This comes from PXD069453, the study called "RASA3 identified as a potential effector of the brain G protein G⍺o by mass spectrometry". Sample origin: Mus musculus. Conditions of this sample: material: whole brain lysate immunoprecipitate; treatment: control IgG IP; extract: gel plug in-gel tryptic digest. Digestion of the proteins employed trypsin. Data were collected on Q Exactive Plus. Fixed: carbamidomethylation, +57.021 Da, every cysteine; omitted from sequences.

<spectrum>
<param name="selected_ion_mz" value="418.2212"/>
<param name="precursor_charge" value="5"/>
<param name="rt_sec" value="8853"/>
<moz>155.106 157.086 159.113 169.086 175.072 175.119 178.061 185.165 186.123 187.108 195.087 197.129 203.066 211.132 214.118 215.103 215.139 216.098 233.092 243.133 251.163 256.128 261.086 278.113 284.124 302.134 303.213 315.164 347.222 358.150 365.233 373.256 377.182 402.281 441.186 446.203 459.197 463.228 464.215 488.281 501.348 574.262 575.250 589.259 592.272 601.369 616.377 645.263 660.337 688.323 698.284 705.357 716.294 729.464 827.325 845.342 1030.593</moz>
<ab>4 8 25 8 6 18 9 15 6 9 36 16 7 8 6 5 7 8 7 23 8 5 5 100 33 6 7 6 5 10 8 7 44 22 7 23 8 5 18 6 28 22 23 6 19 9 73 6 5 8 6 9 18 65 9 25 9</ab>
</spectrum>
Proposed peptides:
#1 GHYTEGAELVDSVLDVVRK (99%)
PTMs: none
Theoretical neutral mass: 2086.0695 Da
Precursor error: +0.1 ppm
Measured neutral mass: 2086.070 Da
Order not shown by the fragments: G1-H2, E5-G6, L9-V10, D11-V13, R18-K19
Annotated peaks: 195.087 [b2]; 284.124 [int. VDS-H2O]; 302.134 [int. VDS]; 303.213 [y2]; 358.150 [b3]; 365.233 [y6^2]; 402.281 [y3]; 441.186 [b4-H2O]; 459.197 [b4]; 501.348 [y4]; 616.377 [y5]; 645.263 [b6]; 698.284 [b7-H2O]; 716.294 [b7]; 729.464 [y6]; 827.325 [b8-H2O]; 845.342 [b8]; 1030.593 [y9]